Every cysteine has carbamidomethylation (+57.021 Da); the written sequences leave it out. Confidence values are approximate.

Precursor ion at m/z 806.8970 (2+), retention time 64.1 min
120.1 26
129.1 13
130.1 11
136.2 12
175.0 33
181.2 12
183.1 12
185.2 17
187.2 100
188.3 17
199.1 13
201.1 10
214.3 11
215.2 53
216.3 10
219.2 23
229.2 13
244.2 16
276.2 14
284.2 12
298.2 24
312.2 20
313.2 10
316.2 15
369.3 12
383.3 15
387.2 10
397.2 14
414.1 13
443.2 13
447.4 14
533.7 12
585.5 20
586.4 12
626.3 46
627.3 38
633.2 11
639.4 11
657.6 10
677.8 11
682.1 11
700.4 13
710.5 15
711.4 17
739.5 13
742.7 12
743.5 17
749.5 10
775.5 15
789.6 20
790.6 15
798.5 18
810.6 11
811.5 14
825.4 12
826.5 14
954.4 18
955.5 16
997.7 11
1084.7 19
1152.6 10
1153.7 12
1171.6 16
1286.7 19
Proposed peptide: TILDSEEDAE[+14.0157]LAHR
Assignment confidence: very likely
Competing matches: none in contention
Chemical formula: C67H109N19O27 | Precursor error: +3.4 ppm | Bond coverage: 9 of 13 | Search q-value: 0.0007 | Order not fixed by the main ion series: T1-I2, L3-D4, S5-E6, E10-L11
Matched peaks:
120.1 26 none
129.1 13 none
130.1 11 none
136.2 12 none
175.0 33 y1
181.2 12 none
183.1 12 none
185.2 17 none
187.2 100 a2
188.3 17 none
199.1 13 none
201.1 10 none
214.3 11 none
215.2 53 b2
216.3 10 none
219.2 23 none
229.2 13 none
244.2 16 none
276.2 14 none
284.2 12 none
298.2 24 none
312.2 20 y2
313.2 10 none
316.2 15 none
369.3 12 none
383.3 15 y3
387.2 10 none
397.2 14 none
414.1 13 none
443.2 13 b4
447.4 14 none
533.7 12 none
585.5 20 none
586.4 12 none
626.3 46 none
627.3 38 none
633.2 11 none
639.4 11 y5
657.6 10 none
677.8 11 none
682.1 11 none
700.4 13 none
710.5 15 y6
711.4 17 none
739.5 13 none
742.7 12 none
743.5 17 none
749.5 10 none
775.5 15 none
789.6 20 none
790.6 15 none
798.5 18 none
810.6 11 none
811.5 14 none
825.4 12 y7
826.5 14 none
954.4 18 y8
955.5 16 none
997.7 11 none
1084.7 19 none
1152.6 10 none
1153.7 12 none
1171.6 16 none
1286.7 19 none

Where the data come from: The biological source of the sample is Salmonella phage SPN3US. Sample conditions: material: cells; medium: M9CA medium with glucose. The peptides come from proteins digested with trypsin. Mass spectrometer: Orbitrap Fusion Lumos. Fragment masses are of low resolution, good to about 0.5 m/z.